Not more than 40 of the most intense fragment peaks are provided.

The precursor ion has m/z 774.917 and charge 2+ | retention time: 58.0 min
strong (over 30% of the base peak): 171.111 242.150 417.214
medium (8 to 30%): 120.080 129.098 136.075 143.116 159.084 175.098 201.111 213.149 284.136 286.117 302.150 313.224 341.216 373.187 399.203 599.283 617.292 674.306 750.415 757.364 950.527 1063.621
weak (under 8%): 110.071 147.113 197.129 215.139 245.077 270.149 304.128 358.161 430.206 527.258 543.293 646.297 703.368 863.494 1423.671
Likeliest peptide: EDLQLSLGNALFTK, 0.90
PTMs: none | Theoretical neutral mass: 1547.8195 Da | Share of listed intensity explained: 12% | Cleavages seen: 7 of 13 | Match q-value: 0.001 | Residues whose order the peaks leave open: E1-D2, G8-T13
Fragment ions: immonium F 120.08 | y1 147.11 | b2 245.08 | b3 358.16 | y7 750.42 | y8 863.49 | y9 950.53 | y10 1063.62

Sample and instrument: The digestion used trypsin.